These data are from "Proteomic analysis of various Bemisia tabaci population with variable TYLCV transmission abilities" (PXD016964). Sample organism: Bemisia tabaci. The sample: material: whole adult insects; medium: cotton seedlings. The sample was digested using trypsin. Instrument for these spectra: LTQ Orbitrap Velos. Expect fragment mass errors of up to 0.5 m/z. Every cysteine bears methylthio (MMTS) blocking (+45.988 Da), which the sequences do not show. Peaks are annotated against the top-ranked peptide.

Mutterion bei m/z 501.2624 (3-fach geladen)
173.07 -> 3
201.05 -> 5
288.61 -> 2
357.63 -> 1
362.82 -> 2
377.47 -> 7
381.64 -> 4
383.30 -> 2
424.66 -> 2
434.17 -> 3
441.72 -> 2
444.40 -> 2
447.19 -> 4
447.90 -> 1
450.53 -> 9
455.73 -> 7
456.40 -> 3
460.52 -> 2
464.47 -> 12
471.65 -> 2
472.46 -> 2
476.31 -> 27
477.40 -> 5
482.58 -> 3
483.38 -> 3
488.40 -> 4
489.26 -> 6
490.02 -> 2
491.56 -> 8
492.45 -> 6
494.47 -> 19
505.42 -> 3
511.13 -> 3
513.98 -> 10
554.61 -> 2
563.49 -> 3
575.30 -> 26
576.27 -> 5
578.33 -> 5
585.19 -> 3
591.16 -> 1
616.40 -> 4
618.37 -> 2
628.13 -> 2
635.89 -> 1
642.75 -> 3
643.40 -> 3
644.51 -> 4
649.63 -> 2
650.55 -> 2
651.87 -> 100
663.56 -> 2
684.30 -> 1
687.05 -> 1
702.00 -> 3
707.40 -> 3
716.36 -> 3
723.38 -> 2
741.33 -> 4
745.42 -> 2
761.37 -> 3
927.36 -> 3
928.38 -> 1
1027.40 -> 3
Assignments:
476.31	y4
575.30	y5
761.37	y6
494.47	y8++
644.51	y11++
702.00	y12++
741.33	b7
927.36	b8
464.47	b8++
513.98	b9++
563.49	b10++
477.40	y4 isotope
576.27	y5 isotope
928.38	b8 isotope
Best match: VDKNGNLWVVSDR, high, 99%
Elemental formula: C65H104N20O21; Precursor error: -2.1 ppm; Share of listed intensity explained: 33%; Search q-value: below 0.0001; Stretches of unproven order: K3-G5, N6-L7, S11-R13